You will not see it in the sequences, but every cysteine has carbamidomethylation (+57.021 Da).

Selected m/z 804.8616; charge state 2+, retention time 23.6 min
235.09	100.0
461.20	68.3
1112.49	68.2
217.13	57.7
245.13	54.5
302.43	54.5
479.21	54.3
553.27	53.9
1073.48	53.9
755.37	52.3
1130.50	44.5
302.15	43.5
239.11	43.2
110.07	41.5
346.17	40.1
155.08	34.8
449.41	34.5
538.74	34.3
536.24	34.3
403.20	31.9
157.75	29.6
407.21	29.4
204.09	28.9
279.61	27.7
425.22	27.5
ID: HTSVQTTSSGSGPFTD
How sure: 90%
Modified residues: none
Monoisotopic mass: 1607.7063 Da
Backbone bonds with an ion: 7 of 15
Protein's organism: Homo sapiens
Neutral mass: 1607.709 Da
Stretches of unproven order: H1-T2, S3-V4, S8-S11, P13-F14, T15-D16
Ions assigned: 235.09 (y2); 479.21 (y4); 536.24 (y5); 239.11 (b2); 425.22 (b4); 553.27 (b5); 755.37 (b7); 1073.48 (b11); 1130.50 (b12); 461.20 (y4-18); 407.21 (b4-18); 1112.49 (b12-18); 155.08 (internal GP); 217.13 (internal PF-28); 245.13 (internal PF); 302.15 (internal GPF); 346.17 (internal PFT); 403.20 (internal GPFT); 110.07 (immonium H)

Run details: The sample was obtained from Homo sapiens. The enzyme used for digestion was trypsin. Precursors were fragmented using HCD; instrument: Q Exactive HF-X.